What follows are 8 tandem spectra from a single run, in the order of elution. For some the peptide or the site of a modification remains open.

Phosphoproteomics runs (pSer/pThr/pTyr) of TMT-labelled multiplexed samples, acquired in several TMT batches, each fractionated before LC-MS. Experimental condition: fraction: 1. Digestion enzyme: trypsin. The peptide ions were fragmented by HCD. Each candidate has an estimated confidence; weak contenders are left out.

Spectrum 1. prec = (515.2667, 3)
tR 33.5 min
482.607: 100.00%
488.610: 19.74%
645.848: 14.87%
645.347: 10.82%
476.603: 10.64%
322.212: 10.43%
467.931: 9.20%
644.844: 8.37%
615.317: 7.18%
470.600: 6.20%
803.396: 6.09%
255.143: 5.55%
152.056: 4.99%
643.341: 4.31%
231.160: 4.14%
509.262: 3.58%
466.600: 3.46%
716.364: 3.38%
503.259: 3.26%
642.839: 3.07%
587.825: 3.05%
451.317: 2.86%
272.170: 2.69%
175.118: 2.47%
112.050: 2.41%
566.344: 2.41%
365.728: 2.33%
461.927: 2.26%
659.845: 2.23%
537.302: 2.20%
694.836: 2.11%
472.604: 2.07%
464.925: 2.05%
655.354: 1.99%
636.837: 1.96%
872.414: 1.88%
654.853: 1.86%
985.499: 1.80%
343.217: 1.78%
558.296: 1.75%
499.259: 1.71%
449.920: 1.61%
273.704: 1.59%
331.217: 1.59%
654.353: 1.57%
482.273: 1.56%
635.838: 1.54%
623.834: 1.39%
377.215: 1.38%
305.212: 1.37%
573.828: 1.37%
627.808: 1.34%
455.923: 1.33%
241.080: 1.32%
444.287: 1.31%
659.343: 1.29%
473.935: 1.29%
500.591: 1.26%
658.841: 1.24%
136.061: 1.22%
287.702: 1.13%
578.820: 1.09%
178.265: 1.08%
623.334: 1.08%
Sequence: [TMTpro]-RLS[Phospho]STGGQTPR, probability 0.95
Modified residues: a TMTpro tag on the N-terminus and phosphorylation on S3 | Measured neutral mass: 1542.778 Da
Identified fragments: y1+ 175.12, b1++ 231.16, y2-NH3+ 255.14, y2+ 272.17, b2++ 287.70, intact tag 305.21, b3-H3PO4++ 322.21, b4-H3PO4++ 365.73, prec-H3PO4+++ 482.61, prec-H2O+++ 509.26, b8-H3PO4++ 537.30, y5+ 558.30, b9-H3PO4++ 587.83, y6+ 615.32, b9-H2O++ 627.81, y7+ 716.36, y8+ 803.40, y9-H3PO4+ 872.41, y10-H3PO4+ 985.50

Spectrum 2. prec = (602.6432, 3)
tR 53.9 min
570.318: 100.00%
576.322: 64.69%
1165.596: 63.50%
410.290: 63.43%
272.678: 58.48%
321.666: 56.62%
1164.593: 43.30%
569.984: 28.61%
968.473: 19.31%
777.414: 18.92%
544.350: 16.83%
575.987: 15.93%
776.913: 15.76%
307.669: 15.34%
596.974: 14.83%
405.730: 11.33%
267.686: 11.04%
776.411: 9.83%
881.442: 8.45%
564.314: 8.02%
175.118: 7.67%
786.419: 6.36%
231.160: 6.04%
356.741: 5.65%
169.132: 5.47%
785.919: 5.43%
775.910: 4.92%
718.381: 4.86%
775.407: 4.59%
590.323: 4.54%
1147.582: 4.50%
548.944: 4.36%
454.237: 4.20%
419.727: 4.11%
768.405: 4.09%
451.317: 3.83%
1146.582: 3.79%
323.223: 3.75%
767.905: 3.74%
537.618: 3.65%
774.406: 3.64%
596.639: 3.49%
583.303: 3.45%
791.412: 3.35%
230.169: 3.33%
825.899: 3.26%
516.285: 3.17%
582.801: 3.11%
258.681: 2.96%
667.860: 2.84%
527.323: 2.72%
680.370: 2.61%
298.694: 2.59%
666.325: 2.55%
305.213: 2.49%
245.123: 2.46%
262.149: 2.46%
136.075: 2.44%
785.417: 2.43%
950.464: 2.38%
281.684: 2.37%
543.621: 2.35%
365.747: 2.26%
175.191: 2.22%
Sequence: [TMTpro]-RT[Phospho]PVSYQNTISR, probability 0.99
Modified residues: a TMTpro tag on the N-terminus and phosphorylation on T2 | Measured neutral mass: 1804.908 Da
Identified fragments: Imm-Y 136.08, y1+ 175.12, b1++ 231.16, y2-NH3+ 245.12, y2+ 262.15, b2-H3PO4++ 272.68, intact tag 305.21, b2++ 321.67, b4++ 419.73, b5-H2O++ 454.24, b2-H3PO4+ 544.35, prec-H3PO4+++ 569.98, y10++ 582.80, y10++ M+1 583.30, y5+ 590.32, prec-H2O+++ 596.64, y6+ 718.38, y7+ 881.44, y8-H2O+ 950.46, y8+ 968.47, y10-H2O+ 1146.58, y10-H2O+ M+1 1147.58, y10+ 1164.59

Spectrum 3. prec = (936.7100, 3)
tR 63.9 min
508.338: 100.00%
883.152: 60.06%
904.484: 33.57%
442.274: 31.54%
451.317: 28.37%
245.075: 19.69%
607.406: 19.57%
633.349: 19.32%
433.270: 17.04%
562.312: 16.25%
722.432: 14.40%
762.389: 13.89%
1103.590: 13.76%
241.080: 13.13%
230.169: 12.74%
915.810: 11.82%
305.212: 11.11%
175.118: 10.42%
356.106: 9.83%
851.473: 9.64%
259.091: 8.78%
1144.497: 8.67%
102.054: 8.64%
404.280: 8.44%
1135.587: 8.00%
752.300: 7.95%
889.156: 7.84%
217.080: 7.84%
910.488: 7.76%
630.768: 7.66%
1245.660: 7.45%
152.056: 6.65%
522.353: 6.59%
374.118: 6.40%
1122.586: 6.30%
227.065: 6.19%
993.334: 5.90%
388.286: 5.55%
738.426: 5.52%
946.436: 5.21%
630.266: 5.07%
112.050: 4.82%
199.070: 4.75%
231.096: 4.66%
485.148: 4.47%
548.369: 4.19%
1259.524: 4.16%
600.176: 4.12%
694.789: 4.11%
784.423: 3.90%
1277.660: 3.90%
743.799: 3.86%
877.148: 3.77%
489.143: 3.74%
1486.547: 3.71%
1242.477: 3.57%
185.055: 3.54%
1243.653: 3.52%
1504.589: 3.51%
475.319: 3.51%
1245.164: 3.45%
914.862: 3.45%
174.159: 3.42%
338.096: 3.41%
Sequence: [TMTpro]-QEAES[Phospho]DS[Phospho]EDEDEEEDVGK[TMTpro], probability 0.95
Modified residues: a TMTpro tag on the N-terminus, phosphorylation on S5, phosphorylation on S7 and a TMTpro tag on K18 | Measured neutral mass: 2807.108 Da
Identified fragments: Imm-E 102.05, intact tag 305.21, internal EDE-H2O 356.11, internal EDE 374.12, b1+ 433.27, y1+ 451.32, internal EDED 489.14, y2+ 508.34, b2+ 562.31, y3+ 607.41, b3+ 633.35, y4+ 722.43, b4+ 762.39, y5+ 851.47, b6-H3PO4+ 946.44, b8-H3PO4+ 1242.48, b10-H3PO4+ 1486.55

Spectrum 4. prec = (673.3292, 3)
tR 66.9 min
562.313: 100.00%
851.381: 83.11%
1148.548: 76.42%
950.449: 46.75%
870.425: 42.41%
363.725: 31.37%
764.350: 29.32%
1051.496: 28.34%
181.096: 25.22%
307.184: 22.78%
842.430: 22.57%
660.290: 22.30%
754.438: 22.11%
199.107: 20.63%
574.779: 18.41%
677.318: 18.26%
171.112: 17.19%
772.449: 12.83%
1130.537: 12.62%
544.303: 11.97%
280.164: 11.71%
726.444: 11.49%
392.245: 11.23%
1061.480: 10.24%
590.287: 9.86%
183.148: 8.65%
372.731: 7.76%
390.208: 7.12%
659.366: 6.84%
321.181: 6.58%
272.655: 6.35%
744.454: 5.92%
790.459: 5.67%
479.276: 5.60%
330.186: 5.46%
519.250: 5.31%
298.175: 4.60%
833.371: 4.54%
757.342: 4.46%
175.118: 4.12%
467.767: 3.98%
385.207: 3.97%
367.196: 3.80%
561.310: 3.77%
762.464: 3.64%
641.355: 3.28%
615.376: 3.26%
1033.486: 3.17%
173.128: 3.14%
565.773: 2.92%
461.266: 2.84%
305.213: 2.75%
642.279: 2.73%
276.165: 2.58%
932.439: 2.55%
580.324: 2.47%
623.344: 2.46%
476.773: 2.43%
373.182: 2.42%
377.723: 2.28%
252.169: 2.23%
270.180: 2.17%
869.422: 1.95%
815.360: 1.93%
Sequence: [TMTpro]-SST[Phospho]PLPTVSSSAENTR, probability 0.90 or [TMTpro]-SS[Phospho]TPLPTVSSSAENTR, probability 0.05
Too few site-determining ions to place the modification firmly.
Modified residues: a TMTpro tag on the N-terminus and phosphorylation on T3 | Measured neutral mass: 2016.966 Da
Identified fragments, assuming the first: internal PT-CO 171.11, y1+ 175.12, internal PT-H2O 181.10, internal PT 199.11, y2+ 276.17, internal PTV-H2O 280.16, internal PTV 298.18, intact tag 305.21, y3-NH3+ 373.18, internal PTVS 385.21, y3+ 390.21, b1+ 392.25, b2-H2O+ 461.27, b2+ 479.28, y4+ 519.25, b3-H3PO4+ 562.31, y11-H2O++ 565.77, y11++ 574.78, y5+ 590.29, b3-H2O+ 642.28, b4-H3PO4+ 659.37, b3+ 660.29, y6+ 677.32, b4+ 757.34, y7+ 764.35, b5-H3PO4+ 772.45, y8-H2O+ 833.37, a5+ 842.43, y8+ 851.38, b5+ 870.43, y9-H2O+ 932.44, y9+ 950.45, y10-H2O+ 1033.49, y10+ 1051.50, y11-H2O+ 1130.54, y11+ 1148.55

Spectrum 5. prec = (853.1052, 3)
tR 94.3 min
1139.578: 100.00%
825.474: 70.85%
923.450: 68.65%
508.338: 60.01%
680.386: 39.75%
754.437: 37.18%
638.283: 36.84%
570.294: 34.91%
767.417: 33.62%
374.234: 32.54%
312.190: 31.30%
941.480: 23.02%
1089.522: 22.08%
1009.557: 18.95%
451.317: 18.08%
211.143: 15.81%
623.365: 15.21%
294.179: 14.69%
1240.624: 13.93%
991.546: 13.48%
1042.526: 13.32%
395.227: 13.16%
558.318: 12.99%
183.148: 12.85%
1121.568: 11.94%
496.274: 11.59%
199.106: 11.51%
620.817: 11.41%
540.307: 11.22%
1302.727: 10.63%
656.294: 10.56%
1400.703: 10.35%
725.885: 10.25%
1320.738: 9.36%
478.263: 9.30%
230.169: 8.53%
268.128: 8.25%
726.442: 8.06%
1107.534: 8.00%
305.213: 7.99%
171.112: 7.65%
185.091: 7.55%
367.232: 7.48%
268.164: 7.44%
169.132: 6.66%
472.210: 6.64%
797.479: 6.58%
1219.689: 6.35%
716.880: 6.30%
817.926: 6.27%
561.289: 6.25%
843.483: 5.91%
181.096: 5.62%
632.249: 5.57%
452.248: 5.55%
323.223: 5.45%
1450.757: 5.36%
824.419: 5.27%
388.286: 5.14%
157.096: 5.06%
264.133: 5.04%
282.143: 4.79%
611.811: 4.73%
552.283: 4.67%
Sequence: [TMTpro]-S[Phospho]PSPVAPSPLTPTSSSGDGK[TMTpro], probability 0.99
Modified residues: a TMTpro tag on the N-terminus, phosphorylation on S1 and a TMTpro tag on K20 | Measured neutral mass: 2556.294 Da
Identified fragments: internal PS-CO 157.10, internal VA 171.11, internal TP-H2O 181.10, internal PL-CO 183.15, internal PS 185.09, internal TP 199.11, internal PL 211.14, internal PSP-H2O 264.13, internal PVA 268.16, internal PSP 282.14, intact tag 305.21, y3++ 312.19, internal PSPL 395.23, y1+ 451.32, internal PSPVA 452.25, b1+ 472.21, internal PSPLT 496.27, y2+ 508.34, b3-H3PO4+ 558.32, y9-H2O++ 561.29, y9++ 570.29, y10-H2O++ 611.81, y10++ 620.82, y3+ 623.37, b3-H2O+ 638.28, b3+ 656.29, y4+ 680.39, y12-H2O++ 716.88, y12++ 725.89, b5-H3PO4+ 754.44, y5+ 767.42, y14++ 817.93, b6-H3PO4+ 825.47, b6+ 923.45, y7+ 941.48, b8-H3PO4+ 1009.56, y8+ 1042.53, b8-H2O+ 1089.52, b8+ 1107.53, y9-H2O+ 1121.57, y9+ 1139.58, b10-H3PO4+ 1219.69, y10+ 1240.62, b11-H3PO4+ 1320.74, b11-H2O+ 1400.70, y12+ 1450.76

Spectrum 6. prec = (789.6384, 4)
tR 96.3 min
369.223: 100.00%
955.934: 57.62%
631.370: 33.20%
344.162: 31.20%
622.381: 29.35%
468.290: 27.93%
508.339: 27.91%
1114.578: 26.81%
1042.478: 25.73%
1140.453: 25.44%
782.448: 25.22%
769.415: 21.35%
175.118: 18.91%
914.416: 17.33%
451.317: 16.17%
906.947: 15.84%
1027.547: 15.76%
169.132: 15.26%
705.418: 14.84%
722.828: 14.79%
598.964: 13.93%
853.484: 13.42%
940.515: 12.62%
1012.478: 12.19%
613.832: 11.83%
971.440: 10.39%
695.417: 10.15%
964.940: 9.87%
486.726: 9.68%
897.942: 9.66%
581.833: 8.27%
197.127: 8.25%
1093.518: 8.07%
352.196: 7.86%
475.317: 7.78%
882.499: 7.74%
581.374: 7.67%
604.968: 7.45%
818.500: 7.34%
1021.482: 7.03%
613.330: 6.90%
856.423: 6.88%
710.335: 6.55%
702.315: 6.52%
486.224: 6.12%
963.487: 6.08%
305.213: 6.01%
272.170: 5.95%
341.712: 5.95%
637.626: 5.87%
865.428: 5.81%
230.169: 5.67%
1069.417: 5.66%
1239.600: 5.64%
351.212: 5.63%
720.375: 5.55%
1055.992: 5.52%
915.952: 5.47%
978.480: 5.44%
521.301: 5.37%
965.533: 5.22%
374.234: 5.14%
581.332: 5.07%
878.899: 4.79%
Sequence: [TMTpro]-AVSS[Phospho]PPTS[Phospho]PRPGSAATISSSASNIVPPR, probability 0.65 or [TMTpro]-AVS[Phospho]SPPTS[Phospho]PRPGSAATISSSASNIVPPR, probability 0.15 or [TMTpro]-AVSS[Phospho]PPT[Phospho]SPRPGSAATISSSASNIVPPR, probability 0.10
Too few site-determining ions to place the modification firmly.
Measured neutral mass: 3154.524 Da
Identified fragments, assuming the first: internal VP-CO 169.13, y1+ 175.12, internal VP 197.13, y2+ 272.17, intact tag 305.21, y3-H2O+ 351.21, y3-NH3+ 352.20, y3+ 369.22, y4+ 468.29, b2+ 475.32, y5+ 581.37, b4-H3PO4+ 631.37, y6+ 695.42, b10++ 722.83, y7+ 782.45, y8+ 853.48, b15-H3PO4++ 865.43, b14++ 878.90, b15++ 914.42, b16-H3PO4++ 915.95, y9+ 940.52, b16-H2O++ 955.93, b16++ 964.94, b17-H2O++ 1012.48, b17++ 1021.48, y10+ 1027.55, b18-H2O++ 1055.99, b8-H3PO4+ 1093.52, y11+ 1114.58

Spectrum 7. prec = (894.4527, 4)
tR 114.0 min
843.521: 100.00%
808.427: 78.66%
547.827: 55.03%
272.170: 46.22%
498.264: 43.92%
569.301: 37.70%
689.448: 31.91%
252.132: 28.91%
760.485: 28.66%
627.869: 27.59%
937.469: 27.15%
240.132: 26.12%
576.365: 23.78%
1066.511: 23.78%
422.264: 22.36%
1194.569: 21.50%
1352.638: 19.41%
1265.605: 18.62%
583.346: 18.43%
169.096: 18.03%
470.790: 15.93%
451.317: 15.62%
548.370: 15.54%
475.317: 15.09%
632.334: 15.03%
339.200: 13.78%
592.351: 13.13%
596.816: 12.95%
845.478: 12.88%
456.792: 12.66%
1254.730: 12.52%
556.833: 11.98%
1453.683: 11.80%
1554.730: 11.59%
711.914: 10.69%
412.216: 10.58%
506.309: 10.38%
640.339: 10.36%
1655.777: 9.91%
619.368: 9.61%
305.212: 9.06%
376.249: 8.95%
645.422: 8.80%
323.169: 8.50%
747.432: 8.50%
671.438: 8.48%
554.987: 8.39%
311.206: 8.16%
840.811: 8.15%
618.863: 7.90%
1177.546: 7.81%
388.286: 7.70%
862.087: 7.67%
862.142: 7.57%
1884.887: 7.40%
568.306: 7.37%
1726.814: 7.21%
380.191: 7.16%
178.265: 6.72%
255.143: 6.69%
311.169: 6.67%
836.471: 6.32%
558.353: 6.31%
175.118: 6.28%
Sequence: [TMTpro]-AVTIAT[Phospho]PATAAPAAVSAATTTSAQEEPAAAPEPR, probability 0.99
Modified residues: a TMTpro tag on the N-terminus and phosphorylation on T6 | Measured neutral mass: 3573.782 Da
Identified fragments: internal PA 169.10, y1+ 175.12, internal AAP 240.13, y2-NH3+ 255.14, y2+ 272.17, intact tag 305.21, internal AAPA 311.17, internal PAAV 339.20, b1+ 376.25, internal PATAA 412.22, b2+ 475.32, y4+ 498.26, a3+ 548.37, b3-H2O+ 558.35, y5+ 569.30, b3+ 576.37, y6+ 640.34, b4-H2O+ 671.44, b4+ 689.45, b5+ 760.49, y8+ 808.43, b6-H3PO4+ 843.52, y9+ 937.47, y10+ 1066.51, y11-NH3+ 1177.55, y11+ 1194.57, b11-H3PO4+ 1254.73, y12+ 1265.61, y13+ 1352.64, y14+ 1453.68, y15+ 1554.73, y16+ 1655.78, y17+ 1726.81, y19+ 1884.89

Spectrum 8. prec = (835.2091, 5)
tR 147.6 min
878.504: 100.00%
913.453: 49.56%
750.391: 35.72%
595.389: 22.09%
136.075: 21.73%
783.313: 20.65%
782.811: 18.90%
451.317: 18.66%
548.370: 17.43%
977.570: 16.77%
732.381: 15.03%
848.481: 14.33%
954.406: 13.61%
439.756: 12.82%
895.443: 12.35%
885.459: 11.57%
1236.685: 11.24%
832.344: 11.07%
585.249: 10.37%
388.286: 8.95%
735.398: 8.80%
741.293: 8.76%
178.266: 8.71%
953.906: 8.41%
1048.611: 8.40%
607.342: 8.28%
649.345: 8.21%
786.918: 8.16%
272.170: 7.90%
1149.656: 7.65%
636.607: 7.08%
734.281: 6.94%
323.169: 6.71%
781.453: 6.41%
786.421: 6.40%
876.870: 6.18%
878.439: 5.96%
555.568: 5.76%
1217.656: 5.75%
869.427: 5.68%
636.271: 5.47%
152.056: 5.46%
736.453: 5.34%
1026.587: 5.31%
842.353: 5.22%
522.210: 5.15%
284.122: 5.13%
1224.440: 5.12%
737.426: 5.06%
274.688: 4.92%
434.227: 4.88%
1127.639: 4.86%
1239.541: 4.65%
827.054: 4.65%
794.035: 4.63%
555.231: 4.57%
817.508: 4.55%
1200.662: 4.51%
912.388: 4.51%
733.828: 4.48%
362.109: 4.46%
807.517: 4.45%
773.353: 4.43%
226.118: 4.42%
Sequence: [TMTpro]-ETGGTYPPS[Phospho]PPPHSS[Phospho]PTPAATVAATVSTAVPGEPLLPR, probability 0.30 or [TMTpro]-ETGGTYPPS[Phospho]PPPHSSPT[Phospho]PAATVAATVSTAVPGEPLLPR, probability 0.15 or [TMTpro]-ETGGTYPPSPPPHSS[Phospho]PT[Phospho]PAATVAATVSTAVPGEPLLPR, probability 0.10 or [TMTpro]-ETGGTYPPS[Phospho]PPPHS[Phospho]SPTPAATVAATVSTAVPGEPLLPR, probability 0.05
Too few site-determining ions to place the modification firmly.
Measured neutral mass: 4171.009 Da
Identified fragments, assuming the first: Imm-Y 136.08, y2+ 272.17, internal PGE 284.12, internal PPS[Phospho] 362.11, y8++ 439.76, y5+ 595.39, internal PGEPLL 607.34, b4+ 649.35, b5-H2O+ 732.38, b5+ 750.39, y7+ 781.45, y8+ 878.50, a6+ 885.46, b6-H2O+ 895.44, b6+ 913.45, y9+ 977.57, y10+ 1048.61, y11+ 1149.66, y12+ 1236.69